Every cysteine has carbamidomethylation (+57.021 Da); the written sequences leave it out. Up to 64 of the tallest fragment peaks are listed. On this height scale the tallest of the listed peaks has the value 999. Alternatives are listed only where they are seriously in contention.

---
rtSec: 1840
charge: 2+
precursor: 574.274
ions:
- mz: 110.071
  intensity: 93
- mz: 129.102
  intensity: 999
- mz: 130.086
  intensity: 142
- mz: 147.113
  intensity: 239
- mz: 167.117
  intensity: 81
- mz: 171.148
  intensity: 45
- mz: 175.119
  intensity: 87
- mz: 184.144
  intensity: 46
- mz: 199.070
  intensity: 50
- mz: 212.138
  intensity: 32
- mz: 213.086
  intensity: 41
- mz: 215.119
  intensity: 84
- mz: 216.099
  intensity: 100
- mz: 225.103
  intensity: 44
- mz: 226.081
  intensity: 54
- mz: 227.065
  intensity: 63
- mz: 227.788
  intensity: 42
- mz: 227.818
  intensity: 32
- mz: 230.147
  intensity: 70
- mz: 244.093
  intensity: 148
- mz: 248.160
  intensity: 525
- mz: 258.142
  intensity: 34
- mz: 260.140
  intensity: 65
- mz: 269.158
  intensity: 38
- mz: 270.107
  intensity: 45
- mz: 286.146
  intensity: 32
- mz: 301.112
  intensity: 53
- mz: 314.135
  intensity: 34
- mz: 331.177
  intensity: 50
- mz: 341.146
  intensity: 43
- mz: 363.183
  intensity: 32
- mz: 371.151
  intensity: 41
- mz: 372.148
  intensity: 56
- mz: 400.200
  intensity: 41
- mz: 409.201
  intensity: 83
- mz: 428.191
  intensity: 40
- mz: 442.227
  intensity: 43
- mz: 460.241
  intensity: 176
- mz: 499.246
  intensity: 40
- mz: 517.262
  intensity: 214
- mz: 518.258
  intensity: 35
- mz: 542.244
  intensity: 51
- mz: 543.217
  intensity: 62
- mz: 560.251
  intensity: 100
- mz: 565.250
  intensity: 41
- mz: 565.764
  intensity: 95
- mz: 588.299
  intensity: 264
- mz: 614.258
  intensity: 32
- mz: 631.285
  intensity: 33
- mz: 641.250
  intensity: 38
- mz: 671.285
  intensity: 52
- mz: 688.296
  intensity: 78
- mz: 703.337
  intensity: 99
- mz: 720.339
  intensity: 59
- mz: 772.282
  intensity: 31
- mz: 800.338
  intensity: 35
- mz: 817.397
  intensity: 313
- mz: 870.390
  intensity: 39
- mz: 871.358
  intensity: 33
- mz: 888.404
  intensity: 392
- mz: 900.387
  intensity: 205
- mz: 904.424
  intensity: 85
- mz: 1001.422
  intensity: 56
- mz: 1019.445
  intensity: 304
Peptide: KMANDAGPDTK
Conf.: confident, 99%
Not ruled out: none close
Elemental formula: C46H78N14O18S
Explained intensity: 74%
Backbone bonds with an ion: 10 of 10
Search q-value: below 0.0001
Protein: ATP-dependent RNA helicase DDX18 (Ddx18, Q8K363)
Taxon: Mus musculus
Neutral mass: 1146.533 Da
Order not shown by the fragments: none
Ions assigned:
y1 +K 147.113
y2 +T 248.160
y3 +D 363.183
y4 +P 460.241
y5 +G 517.262
y6 +A 588.299
y7 +D 703.337
y9 +AN 888.404
y10 +M 1019.445
b2 +KM 260.140
b3 +A 331.177
b5 +ND 560.251
b6 +A 631.285
b7 +G 688.296
b9 +PD 900.387
b10 +T 1001.422
y1-H2O 129.102
y1-NH3 130.086
y2-H2O 230.147
y4-H2O 442.227
y5-H2O 499.246
y8-NH3 800.338
y9-H2O 870.390
b4-NH3 428.191
b5-H2O 542.244
b5-NH3 543.217
b6-NH3 614.258
b7-NH3 671.285
precursor-NH3²⁺ 565.764
int PD 213.086
int DAG 244.093
int GPD 270.107
int AND 301.112
int PDT 314.135
int DAGP 341.146
int ANDA 372.148

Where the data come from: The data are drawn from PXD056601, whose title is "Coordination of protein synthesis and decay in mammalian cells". Organism: Mus musculus. Enzyme used for proteolysis: trypsin. Instrument: Orbitrap Exploris 480; fragmentation: HCD.